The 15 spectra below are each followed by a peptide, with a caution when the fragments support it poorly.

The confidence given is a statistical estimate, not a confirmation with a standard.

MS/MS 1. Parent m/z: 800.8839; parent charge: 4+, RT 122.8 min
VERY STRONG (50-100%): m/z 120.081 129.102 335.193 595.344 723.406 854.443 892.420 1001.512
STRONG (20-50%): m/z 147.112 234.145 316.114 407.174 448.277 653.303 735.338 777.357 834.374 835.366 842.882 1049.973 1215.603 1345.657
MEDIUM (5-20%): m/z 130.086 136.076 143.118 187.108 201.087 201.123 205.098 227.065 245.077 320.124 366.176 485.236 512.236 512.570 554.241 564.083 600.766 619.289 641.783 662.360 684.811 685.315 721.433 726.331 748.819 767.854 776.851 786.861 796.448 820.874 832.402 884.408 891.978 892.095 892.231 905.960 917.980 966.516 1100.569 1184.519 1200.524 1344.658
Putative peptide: FGDSANDKPGPNPATTNVAEDVFMQFITSK at M+2
Estimated confidence: 0.99
Cleavages seen: 19 of 29 | Observed mass: 3199.506 Da (M+2 peak) | Order not shown by the fragments: F1-G2, S4-K8, P9-N12, P13-A14, T16-N17
What each peak is: 147.112 is y1, 234.145 is y2, 335.193 is y3, 448.277 is y4, 595.344 is y5, 723.406 is y6, 854.443 is y7, 1001.512 is y8, 1100.569 is y9, 1215.603 is y10, 1344.658 is y11, 205.098 is b2, 320.124 is b3, 835.366 is b8, 1200.524 is b12, 600.766 is b12 2+, 684.811 is b14 2+, 735.338 is b15 2+, 842.882 is b17 2+, 892.420 is b18 2+, 1049.973 is b21 2+, 129.102 is y1-H2O, 130.086 is y1-NH3, 726.331 is b15-H2O 2+, 776.851 is b16-H2O 2+, 777.357 is b16-NH3 2+, 834.374 is b17-NH3 2+, 201.087 is internal AE, 227.065 is internal ED-H2O, 245.077 is internal ED, 316.114 is internal AED, 366.176 is internal PGPN, 407.174 is internal FMQ, 485.236 is internal PATTN, 554.241 is internal FMQF, 120.081 is immonium F, 685.315 is b14 2+ isotope, 1345.657 is y11 isotope

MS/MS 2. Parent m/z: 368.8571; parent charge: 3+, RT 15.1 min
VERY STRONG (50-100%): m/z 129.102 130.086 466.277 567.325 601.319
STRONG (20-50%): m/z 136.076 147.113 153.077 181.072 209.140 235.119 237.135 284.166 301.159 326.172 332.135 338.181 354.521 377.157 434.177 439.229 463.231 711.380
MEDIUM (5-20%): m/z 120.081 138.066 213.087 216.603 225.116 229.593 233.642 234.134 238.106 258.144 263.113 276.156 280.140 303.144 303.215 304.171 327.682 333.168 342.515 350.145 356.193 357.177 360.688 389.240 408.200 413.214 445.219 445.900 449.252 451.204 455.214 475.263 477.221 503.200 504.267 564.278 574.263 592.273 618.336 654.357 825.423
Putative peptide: (+43.01)-HVNGSTYRK
Estimated confidence: 0.90
Mass error: +2.0 ppm | Cleavages seen: 8 of 8 | Observed mass: 1103.549 Da | Order not shown by the fragments: none
What each peak is: 147.113 is y1, 303.215 is y2, 466.277 is y3, 233.642 is y3 2+, 567.325 is y4, 284.166 is y4 2+, 654.357 is y5, 327.682 is y5 2+, 711.380 is y6, 356.193 is y6 2+, 825.423 is y7, 413.214 is y7 2+, 181.072 is b1, 280.140 is b2, 451.204 is b4, 129.102 is y1-H2O, 130.086 is y1-NH3, 449.252 is y3-NH3, 377.157 is b3-NH3, 434.177 is b4-NH3, 153.077 is a1, 136.076 is immonium Y

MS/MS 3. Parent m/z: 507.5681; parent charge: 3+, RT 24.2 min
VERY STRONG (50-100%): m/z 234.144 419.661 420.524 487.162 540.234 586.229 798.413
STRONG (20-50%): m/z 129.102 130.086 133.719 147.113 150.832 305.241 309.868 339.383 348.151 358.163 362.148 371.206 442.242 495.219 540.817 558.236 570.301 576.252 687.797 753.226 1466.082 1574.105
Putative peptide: QDT(-18.01)C(+57.02)VHDLQAHSK
Estimated confidence: 0.45
Close rivals: QD(-18.01)TC(+57.02)VHDLQAHSK (confidence 0.35)
Observed mass: 1519.682 Da
What each peak is (best match): 147.113 is y1, 234.144 is y2, 371.206 is y3, 442.242 is y4, 570.301 is y5, 798.413 is y7, 487.162 is b4, 586.229 is b5, 362.148 is b6 2+, 419.661 is b7 2+, 540.234 is b9 2+, 687.797 is b12 2+, 129.102 is y1-H2O, 130.086 is y1-NH3, 558.236 is a5

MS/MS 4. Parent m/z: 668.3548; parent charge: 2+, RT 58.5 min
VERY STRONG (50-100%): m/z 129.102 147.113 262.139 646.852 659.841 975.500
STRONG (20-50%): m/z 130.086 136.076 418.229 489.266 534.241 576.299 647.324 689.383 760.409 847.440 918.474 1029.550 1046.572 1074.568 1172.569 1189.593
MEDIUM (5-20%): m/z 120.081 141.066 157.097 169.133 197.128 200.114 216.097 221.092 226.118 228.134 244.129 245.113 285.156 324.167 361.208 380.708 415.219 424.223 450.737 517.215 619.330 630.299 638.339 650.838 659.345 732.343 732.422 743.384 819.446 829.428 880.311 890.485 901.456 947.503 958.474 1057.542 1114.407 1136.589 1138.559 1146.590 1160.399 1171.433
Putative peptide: (+43.01)-RGNYILSAGVDK
Estimated confidence: 0.85
Mass error: +0.6 ppm | Cleavages seen: 9 of 11 | Observed mass: 1334.695 Da | Order not shown by the fragments: G2-Y4
What each peak is: 147.113 is y1, 262.139 is y2, 361.208 is y3, 418.229 is y4, 489.266 is y5, 576.299 is y6, 689.383 is y7, 1136.589 is y11, 200.114 is b1, 534.241 is b4, 647.324 is b5, 760.409 is b6, 380.708 is b6 2+, 847.440 is b7, 424.223 is b7 2+, 918.474 is b8, 975.500 is b9, 1074.568 is b10, 1189.593 is b11, 129.102 is y1-H2O, 130.086 is y1-NH3, 244.129 is y2-H2O, 245.113 is y2-NH3, 517.215 is b4-NH3, 630.299 is b5-NH3, 743.384 is b6-NH3, 829.428 is b7-H2O, 415.219 is b7-H2O 2+, 901.456 is b8-NH3, 450.737 is b8-H2O 2+, 958.474 is b9-NH3, 1057.542 is b10-NH3, 1172.569 is b11-NH3, 619.330 is a5, 819.446 is a7, 890.485 is a8, 947.503 is a9, 1046.572 is a10, 659.345 is parent-H2O 2+, 659.841 is parent-NH3 2+, 157.097 is internal GV, 216.097 is internal SAG, 228.134 is internal AGV, 136.076 is immonium Y

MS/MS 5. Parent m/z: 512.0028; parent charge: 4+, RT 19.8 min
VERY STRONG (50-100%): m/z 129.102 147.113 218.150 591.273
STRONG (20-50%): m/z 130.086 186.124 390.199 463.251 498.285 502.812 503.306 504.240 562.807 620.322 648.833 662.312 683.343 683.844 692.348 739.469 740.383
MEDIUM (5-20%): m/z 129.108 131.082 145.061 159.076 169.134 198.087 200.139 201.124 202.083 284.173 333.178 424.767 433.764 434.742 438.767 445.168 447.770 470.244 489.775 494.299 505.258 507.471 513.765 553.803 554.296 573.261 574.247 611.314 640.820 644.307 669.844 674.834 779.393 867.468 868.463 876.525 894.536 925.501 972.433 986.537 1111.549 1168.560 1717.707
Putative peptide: KPVARVTNEEN(+0.98)GSASNGDAK
Estimated confidence: 0.98
Mass error: -0.0 ppm | Cleavages seen: 12 of 19 | Observed mass: 2043.982 Da | Order not shown by the fragments: K1-N8
What each peak is: 147.113 is y1, 218.150 is y2, 333.178 is y3, 390.199 is y4, 504.240 is y5, 591.273 is y6, 662.312 is y7, 433.764 is b8 2+, 498.285 is b9 2+, 562.807 is b10 2+, 620.322 is b11 2+, 648.833 is b12 2+, 692.348 is b13 2+, 129.102 is y1-H2O, 130.086 is y1-NH3, 200.139 is y2-H2O, 201.124 is y2-NH3, 573.261 is y6-H2O, 574.247 is y6-NH3, 644.307 is y7-H2O, 489.775 is b9-NH3 2+, 553.803 is b10-H2O 2+, 554.296 is b10-NH3 2+, 611.314 is b11-H2O 2+, 683.343 is b13-H2O 2+, 131.082 is internal SA-CO, 145.061 is internal GS, 159.076 is internal SA, 202.083 is internal SN, 683.844 is b13-H2O 2+ isotope

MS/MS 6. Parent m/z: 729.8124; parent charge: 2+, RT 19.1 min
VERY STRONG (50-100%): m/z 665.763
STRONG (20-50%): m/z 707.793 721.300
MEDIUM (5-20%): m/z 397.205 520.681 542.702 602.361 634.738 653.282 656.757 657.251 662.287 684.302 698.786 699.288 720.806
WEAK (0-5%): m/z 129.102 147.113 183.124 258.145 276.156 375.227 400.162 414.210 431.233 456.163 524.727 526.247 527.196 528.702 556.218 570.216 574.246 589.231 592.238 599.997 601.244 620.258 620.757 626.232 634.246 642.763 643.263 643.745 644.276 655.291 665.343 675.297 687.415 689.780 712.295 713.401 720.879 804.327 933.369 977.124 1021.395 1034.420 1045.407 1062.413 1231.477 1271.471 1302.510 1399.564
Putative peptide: no confident match
Observed mass: 1457.610 Da

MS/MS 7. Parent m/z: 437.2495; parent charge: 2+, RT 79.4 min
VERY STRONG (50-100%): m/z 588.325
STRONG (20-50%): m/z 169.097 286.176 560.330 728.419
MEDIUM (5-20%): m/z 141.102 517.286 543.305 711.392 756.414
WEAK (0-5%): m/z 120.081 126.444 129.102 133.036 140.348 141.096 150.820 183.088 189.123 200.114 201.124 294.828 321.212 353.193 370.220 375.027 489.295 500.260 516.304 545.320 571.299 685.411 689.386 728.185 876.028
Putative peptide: (+43.01)-RIGFAPAV
Estimated confidence: 0.90
Mass error: -2.7 ppm | Cleavages seen: 6 of 7 | Observed mass: 872.484 Da | Order not shown by the fragments: I2-G3
What each peak is: 189.123 is y2, 286.176 is y3, 200.114 is b1, 370.220 is b3, 517.286 is b4, 588.325 is b5, 756.414 is b7, 353.193 is b3-NH3, 500.260 is b4-NH3, 571.299 is b5-NH3, 489.295 is a4, 560.330 is a5, 728.419 is a7, 141.102 is internal AP-CO, 169.097 is internal AP, 120.081 is immonium F

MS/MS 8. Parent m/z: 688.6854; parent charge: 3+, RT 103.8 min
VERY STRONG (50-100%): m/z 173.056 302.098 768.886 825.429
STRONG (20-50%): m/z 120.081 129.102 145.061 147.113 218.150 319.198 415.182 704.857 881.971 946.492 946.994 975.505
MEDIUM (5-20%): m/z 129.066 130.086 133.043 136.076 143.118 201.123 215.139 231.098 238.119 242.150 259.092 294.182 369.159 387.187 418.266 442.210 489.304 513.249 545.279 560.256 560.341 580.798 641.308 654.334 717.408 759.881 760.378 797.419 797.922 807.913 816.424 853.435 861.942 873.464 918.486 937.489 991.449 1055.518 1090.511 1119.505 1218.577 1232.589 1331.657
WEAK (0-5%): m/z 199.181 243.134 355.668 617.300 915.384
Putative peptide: (+43.01)-EELLQTFAREDEAAVTAK
Estimated confidence: 0.90
Mass error: +8.4 ppm | Cleavages seen: 14 of 17 | Observed mass: 2063.034 Da | Order not shown by the fragments: R9-E12
What each peak is: 147.113 is y1, 218.150 is y2, 319.198 is y3, 418.266 is y4, 489.304 is y5, 560.341 is y6, 545.279 is y10 2+, 580.798 is y11 2+, 654.334 is y12 2+, 704.857 is y13 2+, 768.886 is y14 2+, 825.429 is y15 2+, 881.971 is y16 2+, 946.492 is y17 2+, 173.056 is b1, 302.098 is b2, 415.182 is b3, 129.102 is y1-H2O, 130.086 is y1-NH3, 201.123 is y2-NH3, 759.881 is y14-H2O 2+, 760.378 is y14-NH3 2+, 816.424 is y15-H2O 2+, 873.464 is y16-NH3 2+, 937.489 is y17-H2O 2+, 145.061 is a1, 387.187 is a3, 215.139 is internal EL-CO, 242.150 is internal LQ, 243.134 is internal EL, 120.081 is immonium F, 946.994 is y17 2+ isotope

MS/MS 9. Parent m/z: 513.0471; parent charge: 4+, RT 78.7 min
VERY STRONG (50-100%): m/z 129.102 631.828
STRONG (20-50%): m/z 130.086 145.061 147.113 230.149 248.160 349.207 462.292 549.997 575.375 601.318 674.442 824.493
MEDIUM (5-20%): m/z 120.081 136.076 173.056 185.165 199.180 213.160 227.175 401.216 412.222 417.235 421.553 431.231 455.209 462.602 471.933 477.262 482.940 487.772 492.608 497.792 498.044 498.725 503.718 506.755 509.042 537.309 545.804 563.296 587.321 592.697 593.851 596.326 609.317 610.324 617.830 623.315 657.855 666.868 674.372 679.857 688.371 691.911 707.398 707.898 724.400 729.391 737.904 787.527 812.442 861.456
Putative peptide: (+43.01)-ETKPVEREIHLVIITTK
Estimated confidence: 0.90
Mass error: -1.8 ppm | Cleavages seen: 12 of 16 | Observed mass: 2048.159 Da | Order not shown by the fragments: P4-E8
What each peak is: 147.113 is y1, 248.160 is y2, 349.207 is y3, 462.292 is y4, 575.375 is y5, 674.442 is y6, 787.527 is y7, 824.493 is y14 2+, 549.997 is y14 3+, 592.697 is y15 3+, 173.056 is b1, 506.755 is b8 2+, 563.296 is b9 2+, 631.828 is b10 2+, 421.553 is b10 3+, 688.371 is b11 2+, 737.904 is b12 2+, 129.102 is y1-H2O, 130.086 is y1-NH3, 230.149 is y2-H2O, 623.315 is b10-NH3 2+, 679.857 is b11-NH3 2+, 729.391 is b12-NH3 2+, 145.061 is a1, 185.165 is internal LV-CO, 199.180 is internal II-CO, 213.160 is internal LV, 227.175 is internal II, 724.400 is internal PVEREI

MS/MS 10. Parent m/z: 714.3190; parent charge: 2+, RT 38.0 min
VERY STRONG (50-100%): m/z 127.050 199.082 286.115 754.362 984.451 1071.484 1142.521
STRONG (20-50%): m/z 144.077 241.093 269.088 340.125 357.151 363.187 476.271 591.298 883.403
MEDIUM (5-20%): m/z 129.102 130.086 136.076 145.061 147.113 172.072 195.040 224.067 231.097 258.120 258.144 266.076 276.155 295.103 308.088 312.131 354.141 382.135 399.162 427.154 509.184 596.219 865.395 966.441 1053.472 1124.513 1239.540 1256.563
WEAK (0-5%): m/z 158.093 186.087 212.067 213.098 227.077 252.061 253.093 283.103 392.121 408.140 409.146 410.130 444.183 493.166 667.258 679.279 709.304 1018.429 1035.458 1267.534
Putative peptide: (+57.02)-NNASTEYDLSEK
Estimated confidence: 0.85
Mass error: +1.6 ppm | Cleavages seen: 11 of 11 | Observed mass: 1426.623 Da | Order not shown by the fragments: none
What each peak is: 147.113 is y1, 276.155 is y2, 363.187 is y3, 476.271 is y4, 591.298 is y5, 754.362 is y6, 883.403 is y7, 984.451 is y8, 1071.484 is y9, 1142.521 is y10, 1256.563 is y11, 172.072 is b1, 286.115 is b2, 357.151 is b3, 444.183 is b4, 129.102 is y1-H2O, 130.086 is y1-NH3, 258.144 is y2-H2O, 865.395 is y7-H2O, 966.441 is y8-H2O, 1053.472 is y9-H2O, 1124.513 is y10-H2O, 1239.540 is y11-NH3, 269.088 is b2-NH3, 340.125 is b3-NH3, 427.154 is b4-NH3, 144.077 is a1, 258.120 is a2, 158.093 is internal NA-CO, 186.087 is internal NA, 231.097 is internal TE, 408.140 is internal EYD, 509.184 is internal TEYD, 136.076 is immonium Y

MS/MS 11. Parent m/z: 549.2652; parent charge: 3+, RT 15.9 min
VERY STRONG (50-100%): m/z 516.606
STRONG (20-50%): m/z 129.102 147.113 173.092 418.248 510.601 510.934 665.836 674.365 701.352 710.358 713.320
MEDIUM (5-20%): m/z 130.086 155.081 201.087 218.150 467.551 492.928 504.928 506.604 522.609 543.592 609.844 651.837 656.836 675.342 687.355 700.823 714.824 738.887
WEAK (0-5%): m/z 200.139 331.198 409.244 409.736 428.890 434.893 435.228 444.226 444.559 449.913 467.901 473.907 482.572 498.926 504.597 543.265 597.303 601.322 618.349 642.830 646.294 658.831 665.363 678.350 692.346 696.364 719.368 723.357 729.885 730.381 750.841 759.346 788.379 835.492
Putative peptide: AEEARSS(+79.97)PLRNHAK
Estimated confidence: 0.80
Close rivals: AEEARS(+79.97)SPLRNHAK (confidence 0.20)
Observed mass: 1644.774 Da
What each peak is (best match): 147.113 is y1, 218.150 is y2, 835.492 is y7, 418.248 is y7 2+, 658.831 is y11 2+, 723.357 is y12 2+, 482.572 is y12 3+, 201.087 is b2, 646.294 is b11 2+, 714.824 is b12 2+, 129.102 is y1-H2O, 130.086 is y1-NH3, 200.139 is y2-H2O, 409.736 is y7-NH3 2+, 609.844 is y11-H3PO4 2+, 674.365 is y12-H3PO4 2+, 738.887 is y13-H3PO4 2+, 713.320 is b7-H3PO4, 597.303 is b11-H3PO4 2+, 665.836 is b12-H3PO4 2+, 701.352 is b13-H3PO4 2+, 173.092 is a2, 516.606 is parent-H3PO4 3+, 543.265 is parent-H2O 3+, 543.592 is parent-NH3 3+, 618.349 is internal PLRNH

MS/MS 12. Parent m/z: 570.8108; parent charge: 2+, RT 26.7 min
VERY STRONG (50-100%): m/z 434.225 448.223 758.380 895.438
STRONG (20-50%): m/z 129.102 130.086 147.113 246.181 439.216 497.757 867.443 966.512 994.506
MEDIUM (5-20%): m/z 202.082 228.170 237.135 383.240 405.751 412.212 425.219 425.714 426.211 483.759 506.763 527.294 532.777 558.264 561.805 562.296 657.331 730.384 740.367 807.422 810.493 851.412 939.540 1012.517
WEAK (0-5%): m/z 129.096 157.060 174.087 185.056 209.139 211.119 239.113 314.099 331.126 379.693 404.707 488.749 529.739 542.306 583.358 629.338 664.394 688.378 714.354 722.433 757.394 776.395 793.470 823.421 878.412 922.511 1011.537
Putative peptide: SNEARVTHVK
Estimated confidence: 0.99
Mass error: +2.0 ppm | Cleavages seen: 8 of 9 | Observed mass: 1139.607 Da | Order not shown by the fragments: A4-R5
What each peak is: 147.113 is y1, 246.181 is y2, 383.240 is y3, 583.358 is y5, 810.493 is y7, 405.751 is y7 2+, 939.540 is y8, 527.294 is y9 2+, 202.082 is b2, 331.126 is b3, 558.264 is b5, 657.331 is b6, 758.380 is b7, 379.693 is b7 2+, 895.438 is b8, 448.223 is b8 2+, 994.506 is b9, 497.757 is b9 2+, 129.102 is y1-H2O, 130.086 is y1-NH3, 228.170 is y2-H2O, 722.433 is y6-NH3, 793.470 is y7-NH3, 922.511 is y8-NH3, 185.056 is b2-NH3, 314.099 is b3-NH3, 740.367 is b7-H2O, 878.412 is b8-NH3, 439.216 is b8-H2O 2+, 488.749 is b9-H2O 2+, 174.087 is a2, 629.338 is a6, 730.384 is a7, 867.443 is a8, 966.512 is a9, 561.805 is parent-H2O 2+, 562.296 is parent-NH3 2+, 209.139 is internal HV-CO, 211.119 is internal TH-CO, 237.135 is internal HV, 239.113 is internal TH

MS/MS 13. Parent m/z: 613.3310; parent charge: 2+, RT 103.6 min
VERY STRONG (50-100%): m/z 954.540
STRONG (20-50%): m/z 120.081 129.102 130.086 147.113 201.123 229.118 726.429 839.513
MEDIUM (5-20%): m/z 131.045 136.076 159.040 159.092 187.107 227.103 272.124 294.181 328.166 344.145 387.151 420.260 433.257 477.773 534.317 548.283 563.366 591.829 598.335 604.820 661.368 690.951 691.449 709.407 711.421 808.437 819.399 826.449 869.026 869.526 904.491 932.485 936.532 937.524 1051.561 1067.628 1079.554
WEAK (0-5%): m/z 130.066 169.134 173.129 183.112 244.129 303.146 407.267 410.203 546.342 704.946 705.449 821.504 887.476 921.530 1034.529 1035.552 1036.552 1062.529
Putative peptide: (+43.01)-DIDLYRLFK
Estimated confidence: 0.85
Mass error: -2.3 ppm | Cleavages seen: 8 of 8 | Observed mass: 1224.647 Da | Order not shown by the fragments: none
What each peak is: 147.113 is y1, 294.181 is y2, 407.267 is y3, 563.366 is y4, 726.429 is y5, 839.513 is y6, 420.260 is y6 2+, 954.540 is y7, 477.773 is y7 2+, 1067.628 is y8, 534.317 is y8 2+, 159.040 is b1, 272.124 is b2, 387.151 is b3, 819.399 is b6, 410.203 is b6 2+, 932.485 is b7, 1079.554 is b8, 129.102 is y1-H2O, 130.086 is y1-NH3, 546.342 is y4-NH3, 709.407 is y5-NH3, 936.532 is y7-H2O, 1062.529 is b8-NH3, 131.045 is a1, 244.129 is a2, 904.491 is a7, 1051.561 is a8, 604.820 is parent-NH3 2+, 201.123 is internal ID-CO, 229.118 is internal ID, 433.257 is internal LYR, 548.283 is internal DLYR, 120.081 is immonium F, 136.076 is immonium Y

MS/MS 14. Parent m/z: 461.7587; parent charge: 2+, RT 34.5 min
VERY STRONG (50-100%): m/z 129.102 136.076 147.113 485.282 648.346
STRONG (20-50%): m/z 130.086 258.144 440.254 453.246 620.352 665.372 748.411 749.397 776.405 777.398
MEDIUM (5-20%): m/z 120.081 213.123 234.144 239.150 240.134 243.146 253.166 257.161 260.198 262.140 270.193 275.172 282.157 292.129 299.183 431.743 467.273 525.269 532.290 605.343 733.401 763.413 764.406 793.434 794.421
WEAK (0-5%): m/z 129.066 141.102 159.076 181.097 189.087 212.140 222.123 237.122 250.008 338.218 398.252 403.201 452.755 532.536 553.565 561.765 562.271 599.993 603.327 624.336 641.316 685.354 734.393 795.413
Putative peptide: (+43.01)-VRVSYQK
Estimated confidence: 0.85
Mass error: -0.4 ppm | Cleavages seen: 5 of 6 | Observed mass: 921.503 Da | Order not shown by the fragments: V1-R2
What each peak is: 147.113 is y1, 275.172 is y2, 525.269 is y4, 624.336 is y5, 299.183 is b2, 398.252 is b3, 485.282 is b4, 243.146 is b4 2+, 648.346 is b5, 776.405 is b6, 129.102 is y1-H2O, 130.086 is y1-NH3, 257.161 is y2-H2O, 258.144 is y2-NH3, 763.413 is y6-NH3, 282.157 is b2-NH3, 467.273 is b4-H2O, 620.352 is a5, 748.411 is a6, 452.755 is parent-H2O 2+, 453.246 is parent-NH3 2+, 292.129 is internal YQ, 136.076 is immonium Y

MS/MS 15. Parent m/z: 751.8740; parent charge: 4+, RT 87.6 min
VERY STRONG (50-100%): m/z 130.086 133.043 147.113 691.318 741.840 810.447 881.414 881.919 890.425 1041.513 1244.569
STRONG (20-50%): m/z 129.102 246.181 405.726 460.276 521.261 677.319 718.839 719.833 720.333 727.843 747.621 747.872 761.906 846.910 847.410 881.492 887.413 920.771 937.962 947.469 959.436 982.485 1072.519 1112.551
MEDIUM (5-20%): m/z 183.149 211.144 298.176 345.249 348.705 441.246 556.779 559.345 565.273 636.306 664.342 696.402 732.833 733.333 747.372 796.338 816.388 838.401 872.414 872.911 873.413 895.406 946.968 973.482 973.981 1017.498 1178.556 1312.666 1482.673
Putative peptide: (+43.01)-GADVNRMTALGDHTPLSLAC(+57.02)AGGHVDVVK
Estimated confidence: 0.55
Observed mass: 3003.467 Da
What each peak is: 147.113 is y1, 246.181 is y2, 345.249 is y3, 460.276 is y4, 559.345 is y5, 696.402 is y6, 348.705 is y6 2+, 810.447 is y8, 405.726 is y8 2+, 441.246 is y9 2+, 1041.513 is y10, 521.261 is y10 2+, 1112.551 is y11, 556.779 is y11 2+, 1312.666 is y13, 761.906 is y15 2+, 959.436 is b9, 1072.519 is b10, 565.273 is b11 2+, 1244.569 is b12, 691.318 is b13 2+, 1482.673 is b14, 741.840 is b14 2+, 846.910 is b16 2+, 890.425 is b17 2+, 946.968 is b18 2+, 982.485 is b19 2+, 887.413 is b26 3+, 129.102 is y1-H2O, 130.086 is y1-NH3, 732.833 is b14-H2O 2+, 733.333 is b14-NH3 2+, 838.401 is b16-NH3 2+, 881.414 is b17-H2O 2+, 881.919 is b17-NH3 2+, 937.962 is b18-H2O 2+, 973.482 is b19-H2O 2+, 973.981 is b19-NH3 2+, 747.372 is parent-H2O 4+, 747.621 is parent-NH3 4+, 183.149 is internal PL-CO, 211.144 is internal PL, 298.176 is internal PLS, 133.043 is immonium C(cam), 747.872 is parent-NH3 4+ isotope, 847.410 is b16 2+ isotope, 947.469 is b18 2+ isotope

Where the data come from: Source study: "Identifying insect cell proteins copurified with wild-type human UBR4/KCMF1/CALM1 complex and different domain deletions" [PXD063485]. Material from Trichoplusia ni was analysed. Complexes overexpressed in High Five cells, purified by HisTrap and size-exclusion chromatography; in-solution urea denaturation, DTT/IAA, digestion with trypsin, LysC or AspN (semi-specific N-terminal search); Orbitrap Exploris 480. Sample conditions: strain: High Five cells; material: purified recombinant human UBR4/KCMF1/CALM1 complex with copurified insect proteins; extract: HisTrap affinity and size-exclusion purification. The proteins underwent trypsin digestion. Instrument: Orbitrap Exploris 480 (fragmentation by HCD).